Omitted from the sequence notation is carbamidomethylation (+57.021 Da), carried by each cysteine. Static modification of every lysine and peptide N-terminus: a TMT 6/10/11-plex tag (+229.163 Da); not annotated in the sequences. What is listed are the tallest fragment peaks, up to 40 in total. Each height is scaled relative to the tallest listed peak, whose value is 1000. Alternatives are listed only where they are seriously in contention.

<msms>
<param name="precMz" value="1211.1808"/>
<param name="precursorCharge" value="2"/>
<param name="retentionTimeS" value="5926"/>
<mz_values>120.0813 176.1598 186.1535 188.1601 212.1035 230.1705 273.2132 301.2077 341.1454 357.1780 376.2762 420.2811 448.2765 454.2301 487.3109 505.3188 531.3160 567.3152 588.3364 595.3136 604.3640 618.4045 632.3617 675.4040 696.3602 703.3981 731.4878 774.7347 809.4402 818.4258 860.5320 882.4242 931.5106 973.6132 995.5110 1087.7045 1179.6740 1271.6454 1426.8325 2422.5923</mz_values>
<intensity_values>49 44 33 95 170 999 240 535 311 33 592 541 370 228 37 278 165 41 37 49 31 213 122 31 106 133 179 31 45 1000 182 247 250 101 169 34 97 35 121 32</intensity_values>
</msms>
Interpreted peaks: y1 +K at 376.2762 | y2 +E at 505.3188 | y3 +L at 618.4045 | y4 +L at 731.4878 | y5 +E at 860.5320 | y6 +I at 973.6132 | y10 at 1426.8325 | b1 +A at 301.2077 | b2 +F at 448.2765 | b3 +M[Oxidation] at 595.3136 | b4 +T at 696.3602 | b6 +AD at 882.4242 | b7 +L at 995.5110 | y2-H2O at 487.3109 | b3-CH4SO at 531.3160 | b4-CH4SO at 632.3617 | b5-CH4SO at 703.3981 | b6-CH4SO at 818.4258 | b7-CH4SO at 931.5106 | b10-CH4SO at 1271.6454 | a1 at 273.2132 | a2 at 420.2811 | a3 at 567.3152 | int(PN) at 212.1035 | int(PNE) at 341.1454 | int(NEL) at 357.1780 | int(LPNE) at 454.2301 | immonium F at 120.0813 | whole tag at 230.1705
Peptide call: AFM[Oxidation]TADLPNELIELLEK 99%
Precursor mass error: +7.9 ppm
Backbone bonds with an ion: 12 of 16
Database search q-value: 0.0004

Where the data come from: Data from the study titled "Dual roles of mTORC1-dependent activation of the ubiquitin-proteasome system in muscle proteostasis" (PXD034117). The sample material stems from Mus musculus. Sample details: material: skeletal muscle. The proteins had been digested by trypsin. Spectrometer: Q Exactive HF.